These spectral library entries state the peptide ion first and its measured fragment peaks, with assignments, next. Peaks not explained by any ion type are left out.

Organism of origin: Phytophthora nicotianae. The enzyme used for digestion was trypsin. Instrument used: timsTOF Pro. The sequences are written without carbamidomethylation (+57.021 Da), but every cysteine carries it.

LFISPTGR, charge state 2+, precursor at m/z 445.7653
233.168 5 a2
261.164 2 b2
348.196 1 internal-FIS
413.216 3 y4-NH3
430.242 16 y4
443.271 1 b4-H2O
461.276 1 b4
517.276 54 y5
612.343 3 y6-H2O
630.359 100 y6
777.429 37 y7
Estimated probability: 90%

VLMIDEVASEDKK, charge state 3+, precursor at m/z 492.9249
360.160 5 internal-MID
567.290 16 y10^2
606.309 92 y5
632.816 21 y11^2
677.347 78 y6
683.348 29 b6-H2O
776.415 51 y7
1002.477 14 y9-H2O
1020.491 100 y9
1133.565 7 y10
Estimated probability: 99%